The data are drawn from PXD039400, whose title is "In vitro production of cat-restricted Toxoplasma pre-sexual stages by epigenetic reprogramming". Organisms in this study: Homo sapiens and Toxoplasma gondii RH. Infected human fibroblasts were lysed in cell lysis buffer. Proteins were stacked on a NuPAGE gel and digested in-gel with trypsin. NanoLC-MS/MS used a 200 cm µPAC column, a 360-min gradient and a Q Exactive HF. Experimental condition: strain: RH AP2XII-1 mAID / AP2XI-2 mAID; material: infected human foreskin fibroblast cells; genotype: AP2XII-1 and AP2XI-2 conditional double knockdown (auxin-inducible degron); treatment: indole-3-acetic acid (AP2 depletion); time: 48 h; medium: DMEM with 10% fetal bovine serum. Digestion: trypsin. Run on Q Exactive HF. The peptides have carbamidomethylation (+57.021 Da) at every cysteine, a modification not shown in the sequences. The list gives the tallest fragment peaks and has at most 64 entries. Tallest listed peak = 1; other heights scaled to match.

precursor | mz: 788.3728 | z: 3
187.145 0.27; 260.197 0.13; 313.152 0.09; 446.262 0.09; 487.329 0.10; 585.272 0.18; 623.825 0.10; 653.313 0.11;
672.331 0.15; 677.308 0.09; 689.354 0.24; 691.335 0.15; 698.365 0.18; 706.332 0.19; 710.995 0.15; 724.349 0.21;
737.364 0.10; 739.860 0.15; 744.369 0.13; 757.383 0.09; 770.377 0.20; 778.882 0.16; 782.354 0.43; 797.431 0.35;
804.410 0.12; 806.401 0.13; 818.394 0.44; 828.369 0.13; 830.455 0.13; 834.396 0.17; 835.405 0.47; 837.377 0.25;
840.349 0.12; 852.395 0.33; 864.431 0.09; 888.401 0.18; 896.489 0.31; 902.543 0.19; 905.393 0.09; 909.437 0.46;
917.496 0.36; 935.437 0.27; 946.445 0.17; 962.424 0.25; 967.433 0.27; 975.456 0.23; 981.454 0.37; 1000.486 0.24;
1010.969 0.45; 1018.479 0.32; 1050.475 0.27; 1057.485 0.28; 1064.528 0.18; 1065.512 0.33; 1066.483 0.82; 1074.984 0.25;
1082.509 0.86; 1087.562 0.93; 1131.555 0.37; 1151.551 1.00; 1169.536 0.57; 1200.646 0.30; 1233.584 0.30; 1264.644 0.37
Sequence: TIQSEIQHEQSTYEQDADLK
Estimated confidence: almost certain, 99%
PTMs: none
Chemical formula: C99H155N27O40
Calculated monoisotopic mass: 2362.0925 Da
Explained intensity: 33%
Cleavages seen: 11 of 19
Organism: Toxoplasma gondii
Observed mass: 2362.097 Da
Order not shown by the fragments: T1-I2, E5-Q7, H8-Q10, Q15-D16, A17-D18, L19-K20
Assignments: y(9) = 1082.509, y(18)-NH3²⁺ = 1066.483, y(10) = 1169.536, y(17)²⁺ = 1010.969, y(7) = 818.394, y(13)²⁺ = 782.354, y(8) = 981.454, y(16)²⁺ = 967.433, a(2) = 187.145, y(18)²⁺ = 1074.984, y(14)-H2O²⁺ = 837.377, y(6) = 689.354, y(10)²⁺ = 585.272, y(6)-NH3 = 672.331, y(2) = 260.197, y(4) = 446.262